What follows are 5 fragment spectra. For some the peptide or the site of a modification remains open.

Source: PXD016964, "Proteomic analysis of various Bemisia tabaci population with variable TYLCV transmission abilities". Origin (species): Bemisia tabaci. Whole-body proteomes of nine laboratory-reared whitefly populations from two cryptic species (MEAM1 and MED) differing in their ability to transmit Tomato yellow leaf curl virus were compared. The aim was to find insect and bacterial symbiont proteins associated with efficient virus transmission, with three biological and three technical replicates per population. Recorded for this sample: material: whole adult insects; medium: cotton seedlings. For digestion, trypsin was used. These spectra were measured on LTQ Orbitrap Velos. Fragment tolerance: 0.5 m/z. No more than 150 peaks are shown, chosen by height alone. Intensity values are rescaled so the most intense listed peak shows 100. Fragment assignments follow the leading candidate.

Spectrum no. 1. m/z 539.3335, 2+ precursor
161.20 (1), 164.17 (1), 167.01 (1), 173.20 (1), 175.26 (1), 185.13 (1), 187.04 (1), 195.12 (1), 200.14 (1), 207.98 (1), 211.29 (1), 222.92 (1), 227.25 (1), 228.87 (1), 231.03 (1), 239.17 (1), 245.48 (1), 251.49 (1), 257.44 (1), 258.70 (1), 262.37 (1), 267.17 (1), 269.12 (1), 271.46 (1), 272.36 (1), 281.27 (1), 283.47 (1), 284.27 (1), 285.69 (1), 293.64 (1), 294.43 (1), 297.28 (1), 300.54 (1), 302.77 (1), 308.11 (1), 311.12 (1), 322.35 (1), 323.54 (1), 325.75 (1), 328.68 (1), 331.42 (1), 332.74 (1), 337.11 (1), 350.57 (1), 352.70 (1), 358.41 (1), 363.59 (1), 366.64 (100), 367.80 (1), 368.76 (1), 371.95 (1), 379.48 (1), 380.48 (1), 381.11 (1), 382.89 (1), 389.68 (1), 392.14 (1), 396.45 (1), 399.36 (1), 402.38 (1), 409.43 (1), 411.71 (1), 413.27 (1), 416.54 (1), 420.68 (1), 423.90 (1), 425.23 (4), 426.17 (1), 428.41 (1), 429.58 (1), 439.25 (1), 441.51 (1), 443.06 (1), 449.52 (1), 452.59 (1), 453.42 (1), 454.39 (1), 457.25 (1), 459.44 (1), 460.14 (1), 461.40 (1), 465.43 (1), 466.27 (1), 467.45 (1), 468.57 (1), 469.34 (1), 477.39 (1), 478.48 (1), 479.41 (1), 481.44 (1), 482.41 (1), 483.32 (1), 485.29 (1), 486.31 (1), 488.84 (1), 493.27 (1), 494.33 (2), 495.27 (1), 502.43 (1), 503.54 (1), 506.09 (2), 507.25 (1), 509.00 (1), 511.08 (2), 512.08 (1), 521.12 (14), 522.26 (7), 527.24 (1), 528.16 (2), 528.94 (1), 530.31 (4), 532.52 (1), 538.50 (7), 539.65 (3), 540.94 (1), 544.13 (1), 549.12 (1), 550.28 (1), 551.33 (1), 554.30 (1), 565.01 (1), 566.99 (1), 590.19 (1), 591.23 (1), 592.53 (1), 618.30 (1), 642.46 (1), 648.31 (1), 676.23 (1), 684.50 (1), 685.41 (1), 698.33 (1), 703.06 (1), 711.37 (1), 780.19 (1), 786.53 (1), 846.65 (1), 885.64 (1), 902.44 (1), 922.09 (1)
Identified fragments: none
Match: no confident match

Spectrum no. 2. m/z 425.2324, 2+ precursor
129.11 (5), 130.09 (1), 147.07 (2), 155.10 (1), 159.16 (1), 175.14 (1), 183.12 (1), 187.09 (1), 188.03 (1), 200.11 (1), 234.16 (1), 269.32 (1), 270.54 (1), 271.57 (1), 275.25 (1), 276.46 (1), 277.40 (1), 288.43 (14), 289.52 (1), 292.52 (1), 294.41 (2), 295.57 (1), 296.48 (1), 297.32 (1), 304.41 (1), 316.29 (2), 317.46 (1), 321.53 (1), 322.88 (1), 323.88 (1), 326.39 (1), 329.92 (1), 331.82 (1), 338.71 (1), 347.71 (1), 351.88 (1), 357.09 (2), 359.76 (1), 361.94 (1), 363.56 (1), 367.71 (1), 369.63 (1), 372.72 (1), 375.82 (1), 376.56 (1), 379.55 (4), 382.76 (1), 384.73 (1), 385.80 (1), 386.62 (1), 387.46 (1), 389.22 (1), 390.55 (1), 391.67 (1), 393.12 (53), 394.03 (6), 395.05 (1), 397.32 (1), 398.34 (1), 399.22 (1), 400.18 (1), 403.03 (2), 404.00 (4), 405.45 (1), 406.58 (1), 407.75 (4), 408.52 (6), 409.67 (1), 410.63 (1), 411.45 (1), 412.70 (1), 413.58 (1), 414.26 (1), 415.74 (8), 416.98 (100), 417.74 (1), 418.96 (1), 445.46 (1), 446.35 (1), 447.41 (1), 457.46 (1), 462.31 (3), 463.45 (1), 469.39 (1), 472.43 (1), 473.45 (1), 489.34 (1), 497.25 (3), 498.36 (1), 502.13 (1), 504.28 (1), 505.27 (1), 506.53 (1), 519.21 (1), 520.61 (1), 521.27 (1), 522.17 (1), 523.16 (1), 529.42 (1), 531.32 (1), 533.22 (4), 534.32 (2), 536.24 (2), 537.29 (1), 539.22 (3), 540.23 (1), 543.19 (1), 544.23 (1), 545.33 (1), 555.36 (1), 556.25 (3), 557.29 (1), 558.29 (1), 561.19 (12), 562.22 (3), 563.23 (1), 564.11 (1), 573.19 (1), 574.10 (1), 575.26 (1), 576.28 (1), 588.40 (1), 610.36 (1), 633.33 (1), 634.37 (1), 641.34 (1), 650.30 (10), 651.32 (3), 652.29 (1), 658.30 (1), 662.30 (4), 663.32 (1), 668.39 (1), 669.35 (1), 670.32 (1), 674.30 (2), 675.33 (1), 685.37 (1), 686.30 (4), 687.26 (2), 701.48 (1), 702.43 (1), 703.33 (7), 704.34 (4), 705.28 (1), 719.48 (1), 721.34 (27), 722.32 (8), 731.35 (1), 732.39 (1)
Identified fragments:
ion	m/z
y5	650.30
y6	721.34
b5	556.25
b6	703.33
y1-H2O	129.11
b5-NH3	539.22
b6-NH3	686.30
b5-NH3 isotope	540.23
b5 isotope	557.29
y5 isotope	651.32
b6-NH3 isotope	687.26
y6 isotope	722.32
Match: KANNQFK (prob. 85%)

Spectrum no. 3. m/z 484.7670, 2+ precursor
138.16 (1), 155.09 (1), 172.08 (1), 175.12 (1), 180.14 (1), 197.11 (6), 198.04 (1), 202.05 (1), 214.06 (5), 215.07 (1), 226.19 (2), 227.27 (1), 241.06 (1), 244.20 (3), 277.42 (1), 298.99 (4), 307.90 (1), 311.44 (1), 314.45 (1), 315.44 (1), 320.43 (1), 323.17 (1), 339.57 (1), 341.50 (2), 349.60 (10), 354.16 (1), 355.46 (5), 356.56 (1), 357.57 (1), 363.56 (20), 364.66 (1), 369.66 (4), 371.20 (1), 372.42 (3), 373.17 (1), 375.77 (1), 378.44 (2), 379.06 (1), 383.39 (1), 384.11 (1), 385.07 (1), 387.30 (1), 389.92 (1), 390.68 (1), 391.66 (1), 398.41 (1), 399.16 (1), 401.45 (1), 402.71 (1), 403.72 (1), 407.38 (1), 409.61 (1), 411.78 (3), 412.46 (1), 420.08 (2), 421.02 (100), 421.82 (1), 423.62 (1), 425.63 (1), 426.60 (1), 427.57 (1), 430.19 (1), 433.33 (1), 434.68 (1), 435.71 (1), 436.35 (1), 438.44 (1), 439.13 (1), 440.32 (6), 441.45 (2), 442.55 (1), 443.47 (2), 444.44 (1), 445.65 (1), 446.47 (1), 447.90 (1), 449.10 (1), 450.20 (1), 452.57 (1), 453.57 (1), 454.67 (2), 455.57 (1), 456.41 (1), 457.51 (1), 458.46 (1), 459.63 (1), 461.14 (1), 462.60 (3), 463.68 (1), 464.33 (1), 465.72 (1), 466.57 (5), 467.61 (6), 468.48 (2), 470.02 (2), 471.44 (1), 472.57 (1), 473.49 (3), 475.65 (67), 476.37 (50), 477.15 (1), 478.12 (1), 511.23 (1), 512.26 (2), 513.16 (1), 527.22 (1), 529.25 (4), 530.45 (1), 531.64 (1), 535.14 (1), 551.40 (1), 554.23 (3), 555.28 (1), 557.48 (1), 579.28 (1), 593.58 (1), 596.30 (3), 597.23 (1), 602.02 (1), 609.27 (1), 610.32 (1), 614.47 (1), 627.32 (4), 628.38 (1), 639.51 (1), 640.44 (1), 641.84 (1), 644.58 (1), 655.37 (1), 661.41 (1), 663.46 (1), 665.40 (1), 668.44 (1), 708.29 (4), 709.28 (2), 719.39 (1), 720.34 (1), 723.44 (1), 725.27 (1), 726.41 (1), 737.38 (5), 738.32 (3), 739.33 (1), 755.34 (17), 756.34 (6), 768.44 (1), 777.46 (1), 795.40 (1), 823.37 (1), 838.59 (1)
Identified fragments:
ion	m/z
y2	244.20
y4	529.25
y6	755.34
b2	214.06
b4	440.32
b5	596.30
b6 2+	363.56
y2-H2O	226.19
y6-H2O	737.38
b2-NH3	197.11
b6-NH3	708.29
prec-H2O 2+	475.65
b4 isotope	441.45
y4 isotope	530.45
b5 isotope	597.23
b6-NH3 isotope	709.28
y6 isotope	756.34
Match: GRPEREPK (prob. 80%)

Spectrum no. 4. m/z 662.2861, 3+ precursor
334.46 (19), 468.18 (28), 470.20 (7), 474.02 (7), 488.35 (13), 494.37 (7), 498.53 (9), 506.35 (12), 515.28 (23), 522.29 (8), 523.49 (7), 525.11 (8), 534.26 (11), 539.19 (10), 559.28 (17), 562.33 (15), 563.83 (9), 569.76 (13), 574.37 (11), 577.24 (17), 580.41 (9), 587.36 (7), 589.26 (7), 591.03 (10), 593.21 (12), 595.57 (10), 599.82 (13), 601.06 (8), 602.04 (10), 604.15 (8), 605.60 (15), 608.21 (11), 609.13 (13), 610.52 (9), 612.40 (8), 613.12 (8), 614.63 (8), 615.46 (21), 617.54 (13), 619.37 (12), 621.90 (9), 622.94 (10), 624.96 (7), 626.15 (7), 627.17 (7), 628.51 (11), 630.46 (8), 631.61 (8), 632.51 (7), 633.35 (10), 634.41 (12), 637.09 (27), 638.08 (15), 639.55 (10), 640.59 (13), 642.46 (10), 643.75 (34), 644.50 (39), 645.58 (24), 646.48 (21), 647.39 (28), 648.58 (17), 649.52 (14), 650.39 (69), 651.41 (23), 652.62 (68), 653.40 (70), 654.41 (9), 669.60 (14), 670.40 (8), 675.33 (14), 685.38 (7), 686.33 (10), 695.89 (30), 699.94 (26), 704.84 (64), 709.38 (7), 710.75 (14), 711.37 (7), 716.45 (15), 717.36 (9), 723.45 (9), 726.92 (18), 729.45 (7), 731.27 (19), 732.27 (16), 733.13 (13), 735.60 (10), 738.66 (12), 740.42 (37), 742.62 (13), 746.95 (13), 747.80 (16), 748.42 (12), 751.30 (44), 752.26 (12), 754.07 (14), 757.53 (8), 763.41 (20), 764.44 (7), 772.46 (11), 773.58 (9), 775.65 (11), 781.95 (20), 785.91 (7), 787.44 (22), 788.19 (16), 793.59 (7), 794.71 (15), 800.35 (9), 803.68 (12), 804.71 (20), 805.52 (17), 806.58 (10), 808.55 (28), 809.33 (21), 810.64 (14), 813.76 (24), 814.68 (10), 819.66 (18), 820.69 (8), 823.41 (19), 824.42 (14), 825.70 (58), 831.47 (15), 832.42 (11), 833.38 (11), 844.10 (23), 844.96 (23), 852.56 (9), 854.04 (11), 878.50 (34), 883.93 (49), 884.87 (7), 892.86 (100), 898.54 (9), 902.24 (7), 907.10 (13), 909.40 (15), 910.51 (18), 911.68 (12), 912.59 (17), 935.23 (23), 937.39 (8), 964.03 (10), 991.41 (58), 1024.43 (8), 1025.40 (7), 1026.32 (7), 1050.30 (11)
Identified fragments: none
Match: unassigned

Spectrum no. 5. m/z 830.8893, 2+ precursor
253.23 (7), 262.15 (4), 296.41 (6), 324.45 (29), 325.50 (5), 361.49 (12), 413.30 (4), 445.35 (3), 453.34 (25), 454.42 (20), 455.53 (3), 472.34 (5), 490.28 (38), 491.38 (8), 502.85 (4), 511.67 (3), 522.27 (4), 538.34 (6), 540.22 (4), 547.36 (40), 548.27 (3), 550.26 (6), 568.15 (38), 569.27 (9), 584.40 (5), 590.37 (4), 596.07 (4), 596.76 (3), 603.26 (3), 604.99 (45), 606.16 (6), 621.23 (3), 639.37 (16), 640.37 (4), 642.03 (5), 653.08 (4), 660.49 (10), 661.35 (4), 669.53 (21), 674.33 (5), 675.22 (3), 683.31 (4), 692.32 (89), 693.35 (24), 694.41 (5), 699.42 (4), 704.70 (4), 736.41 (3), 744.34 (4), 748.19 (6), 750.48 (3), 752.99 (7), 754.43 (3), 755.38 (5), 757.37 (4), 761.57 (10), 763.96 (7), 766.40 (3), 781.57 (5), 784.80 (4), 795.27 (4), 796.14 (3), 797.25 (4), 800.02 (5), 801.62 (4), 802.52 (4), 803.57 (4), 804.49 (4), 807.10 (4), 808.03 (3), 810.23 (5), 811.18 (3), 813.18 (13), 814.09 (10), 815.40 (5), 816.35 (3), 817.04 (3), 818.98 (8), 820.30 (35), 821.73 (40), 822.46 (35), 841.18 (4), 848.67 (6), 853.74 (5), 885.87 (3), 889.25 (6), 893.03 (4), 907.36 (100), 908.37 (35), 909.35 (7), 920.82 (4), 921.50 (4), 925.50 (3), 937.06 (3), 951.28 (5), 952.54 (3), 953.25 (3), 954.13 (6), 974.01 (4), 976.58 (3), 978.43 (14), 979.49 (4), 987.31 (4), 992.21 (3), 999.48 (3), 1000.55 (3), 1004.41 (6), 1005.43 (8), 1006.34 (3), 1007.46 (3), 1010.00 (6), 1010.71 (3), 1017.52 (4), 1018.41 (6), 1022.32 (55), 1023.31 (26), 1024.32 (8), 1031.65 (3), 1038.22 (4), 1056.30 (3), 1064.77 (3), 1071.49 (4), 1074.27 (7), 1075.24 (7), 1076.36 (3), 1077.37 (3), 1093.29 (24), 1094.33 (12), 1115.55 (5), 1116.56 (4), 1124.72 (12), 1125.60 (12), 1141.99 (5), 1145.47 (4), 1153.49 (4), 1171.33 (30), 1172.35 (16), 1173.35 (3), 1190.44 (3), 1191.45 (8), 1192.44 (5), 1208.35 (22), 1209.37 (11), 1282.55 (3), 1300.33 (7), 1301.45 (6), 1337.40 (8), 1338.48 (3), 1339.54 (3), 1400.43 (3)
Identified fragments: none
Match: none found